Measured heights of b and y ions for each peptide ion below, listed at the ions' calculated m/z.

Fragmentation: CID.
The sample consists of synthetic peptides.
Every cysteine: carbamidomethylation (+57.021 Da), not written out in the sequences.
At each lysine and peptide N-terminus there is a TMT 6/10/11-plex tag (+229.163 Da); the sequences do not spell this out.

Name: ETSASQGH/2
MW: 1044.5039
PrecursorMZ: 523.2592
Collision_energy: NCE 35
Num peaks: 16
156.0768 23 y1
213.0982 26 y2
214.5981 3 y4++
341.1568 4 y3
344.1565 2 y7++
359.2128 6 b1
428.1888 14 y4
460.2605 6 b2
499.2259 18 y5
547.2925 6 b3
586.2579 2 y6
618.3297 21 b4
687.3057 10 y7
705.3616 31 b5
833.4202 50 b6
890.4417 100 b7

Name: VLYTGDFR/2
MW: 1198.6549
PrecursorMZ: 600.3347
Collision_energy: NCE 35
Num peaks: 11
175.1190 1 y1
322.1874 91 y2
329.2386 5 b1
442.3227 5 b2
605.3860 3 b3
706.4337 3 b4
758.3468 2 y6
763.4551 1 b5
871.4308 6 y7
878.4821 100 b6
1025.5505 2 b7

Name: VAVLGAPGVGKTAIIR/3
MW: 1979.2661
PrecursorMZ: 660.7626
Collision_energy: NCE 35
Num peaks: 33
288.2030 3 y2
329.2386 38 b1
400.2757 44 b2
401.2871 9 y3
465.8185 5 y6++
472.3242 8 y4
494.3293 11 y7++
499.3441 55 b3
543.8635 8 y8++
572.3742 5 y9++
573.3719 8 y5
612.4282 47 b4
620.9006 100 y10++
669.4497 41 b5
684.9299 52 y12++
704.4580 12 b11++
740.4868 72 b6
741.4719 84 y13++
754.9819 12 b12++
791.0061 70 y14++
826.5247 92 y15++
847.0425 31 b14++
894.5610 9 b8
903.5845 34 b15++
930.6298 3 y6
987.6512 17 y7
993.6295 3 b9
1086.7196 5 y8
1143.7411 5 y9
1240.7938 30 y10
1311.8309 3 y11
1368.8524 9 y12
1481.9365 5 y13